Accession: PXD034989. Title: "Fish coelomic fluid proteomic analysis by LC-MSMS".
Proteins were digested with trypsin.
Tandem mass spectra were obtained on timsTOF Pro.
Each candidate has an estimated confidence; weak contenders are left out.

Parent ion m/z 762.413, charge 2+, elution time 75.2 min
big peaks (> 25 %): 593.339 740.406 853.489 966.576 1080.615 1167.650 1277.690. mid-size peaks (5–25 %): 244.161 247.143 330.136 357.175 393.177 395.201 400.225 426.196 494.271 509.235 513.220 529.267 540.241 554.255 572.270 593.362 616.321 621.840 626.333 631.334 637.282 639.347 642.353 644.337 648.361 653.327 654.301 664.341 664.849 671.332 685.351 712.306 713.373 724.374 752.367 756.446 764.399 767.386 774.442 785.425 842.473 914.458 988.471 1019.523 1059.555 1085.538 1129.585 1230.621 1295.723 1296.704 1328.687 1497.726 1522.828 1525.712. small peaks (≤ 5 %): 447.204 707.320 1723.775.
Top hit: VEQSNLLFVVYGR
How sure: very high
Theoretical neutral mass: 1522.8144 Da
Matched intensity: 56%
Bonds covered: 9 of 12
Fragment annotation:
- int. FV, 247.14
- b3, 357.18
- y3, 395.20
- b4-H2O, 426.20
- y4, 494.27
- b5-H2O, 540.24
- y5, 593.34
- y11-H2O++, 639.35
- y11++, 648.36
- b6-H2O, 653.33
- b6-NH3, 654.30
- b6, 671.33
- y6, 740.41
- b7-NH3, 767.39
- y7, 853.49
- b8-NH3, 914.46
- y8, 966.58
- y9, 1080.62
- y10, 1167.65
- y11-H2O, 1277.69